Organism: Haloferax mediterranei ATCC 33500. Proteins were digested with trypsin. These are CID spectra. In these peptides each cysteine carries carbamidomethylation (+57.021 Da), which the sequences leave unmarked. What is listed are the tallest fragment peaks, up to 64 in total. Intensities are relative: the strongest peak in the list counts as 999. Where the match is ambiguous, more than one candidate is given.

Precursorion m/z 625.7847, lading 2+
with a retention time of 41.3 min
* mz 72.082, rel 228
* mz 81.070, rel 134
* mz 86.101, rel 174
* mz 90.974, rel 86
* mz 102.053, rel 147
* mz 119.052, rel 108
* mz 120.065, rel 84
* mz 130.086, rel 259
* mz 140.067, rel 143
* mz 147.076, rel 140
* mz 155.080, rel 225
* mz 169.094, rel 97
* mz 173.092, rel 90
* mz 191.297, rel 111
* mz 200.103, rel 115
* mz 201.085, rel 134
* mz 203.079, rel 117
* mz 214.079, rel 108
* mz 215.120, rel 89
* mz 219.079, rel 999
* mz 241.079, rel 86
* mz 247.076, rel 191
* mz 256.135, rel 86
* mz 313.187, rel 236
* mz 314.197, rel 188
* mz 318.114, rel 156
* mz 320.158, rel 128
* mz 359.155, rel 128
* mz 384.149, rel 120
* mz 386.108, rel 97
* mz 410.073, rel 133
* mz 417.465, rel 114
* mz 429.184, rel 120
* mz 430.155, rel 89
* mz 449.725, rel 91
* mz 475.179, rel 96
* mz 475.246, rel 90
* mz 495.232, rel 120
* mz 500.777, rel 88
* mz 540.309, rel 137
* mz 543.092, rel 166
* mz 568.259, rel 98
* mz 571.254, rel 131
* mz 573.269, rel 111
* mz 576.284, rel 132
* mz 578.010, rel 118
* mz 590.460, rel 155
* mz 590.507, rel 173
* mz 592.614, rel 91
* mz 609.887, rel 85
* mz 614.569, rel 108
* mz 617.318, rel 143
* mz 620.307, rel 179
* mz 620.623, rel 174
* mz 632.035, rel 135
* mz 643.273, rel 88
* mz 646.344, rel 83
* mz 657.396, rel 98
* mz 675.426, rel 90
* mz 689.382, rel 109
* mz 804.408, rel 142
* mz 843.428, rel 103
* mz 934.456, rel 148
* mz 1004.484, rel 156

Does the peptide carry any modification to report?
No, nothing to report.

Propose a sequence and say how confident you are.
  DMAEDLTEQAK, secure, 99%

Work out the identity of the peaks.
y1-NH3 (130.09); a2 (219.08); b2 (247.08); b3 (318.11); internal TEQ (359.16); y4 (475.25); y10 2+ (568.26); y6 (689.38); y7 (804.41); y9 (1004.48)

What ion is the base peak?
m/z: 219.079 | Ion: a2 | Description: the first 2 residues (DM), charge 1+, minus CO

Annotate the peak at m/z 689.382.
It is y6 at m/z 689.382: the last 6 residues (LTEQAK), charge 1+.

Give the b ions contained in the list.
b2 and b3.